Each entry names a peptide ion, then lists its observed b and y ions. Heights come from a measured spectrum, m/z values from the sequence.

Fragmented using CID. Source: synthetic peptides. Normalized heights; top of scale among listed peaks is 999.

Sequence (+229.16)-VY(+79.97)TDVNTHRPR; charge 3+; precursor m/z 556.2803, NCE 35
175.119	40	y1
272.172	90	y2
283.169	30	y4^2+
329.239	10	b1
333.693	50	y5^2+
390.715	50	y6^2+
428.273	70	y3
440.249	999	y7^2+
497.762	50	y8^2+
548.286	280	y9^2+
565.332	10	y4
572.268	10	b2
620.284	20	b8^2+
666.379	20	y5
669.801	20	y10^2+
673.316	10	b3
698.335	190	b9^2+
746.861	60	b10^2+
780.422	10	y6
788.343	609	b4
887.411	40	b5
1001.454	10	b6

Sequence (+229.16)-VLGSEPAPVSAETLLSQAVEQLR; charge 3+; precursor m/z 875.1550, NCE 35
288.203	133	y2
329.239	44	b1
416.262	311	y3
442.323	89	b2
465.754	22	y8^2+
499.344	44	b3
545.304	999	y4
586.376	67	b4
629.362	67	y11^2+
644.373	400	y5
715.410	600	y6
729.402	44	y13^2+
812.472	44	b6
822.452	89	y15^2+
843.468	378	y7
883.509	266	b7
930.500	511	y8
955.023	67	y18^2+
980.561	22	b8
1019.544	44	y19^2+
1043.584	222	y9
1063.060	22	y20^2+
1079.630	200	b9
1156.668	44	y10
1166.662	44	b10
1237.699	44	b11
1257.716	44	y11
1366.742	44	b12
1467.789	44	b13
1580.873	133	b14
1693.957	89	b15
1780.989	44	b16

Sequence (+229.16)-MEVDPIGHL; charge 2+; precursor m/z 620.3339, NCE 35
269.161	60	y2
326.182	110	y3
361.211	10	b1
439.266	30	y4
440.232	20	y8^2+
490.253	50	b2
536.319	639	y5
554.787	519	b8^2+
589.322	60	b3
651.346	10	y6
704.349	999	b4
750.414	20	y7
801.401	20	b5
879.457	20	y8
914.485	250	b6
971.507	320	b7

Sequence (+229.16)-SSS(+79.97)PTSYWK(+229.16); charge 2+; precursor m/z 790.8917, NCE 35
317.202	40	b1
376.276	120	y1
404.234	30	b2
562.355	140	y2
571.233	60	b3
725.418	150	y3
769.333	70	b5
812.450	100	y4
1010.551	999	y6
1177.549	20	y7
1205.508	40	b8
1264.581	10	y8

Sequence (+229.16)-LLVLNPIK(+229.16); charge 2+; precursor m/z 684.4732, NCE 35
343.254	160	b1
350.731	10	y4^2+
376.276	270	y1
456.338	220	b2
489.360	30	y2
555.407	999	b3
586.413	340	y3
668.491	270	b4
700.456	190	y4
782.534	250	b5
813.540	190	y5
879.586	30	b6
912.608	140	y6
992.671	130	b7
1025.692	120	y7

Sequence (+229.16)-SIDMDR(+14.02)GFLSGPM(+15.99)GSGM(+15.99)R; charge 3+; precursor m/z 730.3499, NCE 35
317.202	30	b1
379.176	10	y3
384.162	20	y7^2+
412.673	10	y8^2+
430.286	30	b2
456.189	30	y9^2+
466.208	10	y4
481.252	120	b6^2+
509.763	30	b7^2+
523.229	40	y5
545.313	669	b3
583.297	70	b8^2+
586.265	30	y11^2+
614.776	10	y12^2+
639.839	60	b9^2+
670.265	60	y6
676.354	60	b4
683.355	110	b10^2+
699.834	340	y13^2+
711.866	280	b11^2+
757.348	40	y14^2+
760.392	60	b12^2+
767.317	30	y7
791.381	999	b5
822.868	559	y15^2+
824.339	150	y8
833.910	100	b13^2+
862.421	30	b14^2+
880.382	20	y16^2+
905.937	130	b15^2+
911.371	50	y9
934.448	60	b16^2+
936.924	50	y17^2+
961.497	20	b6
1007.965	110	b17^2+
1018.519	90	b7
1024.455	20	y10
1165.587	30	b8
1171.523	20	y11
1228.545	30	y12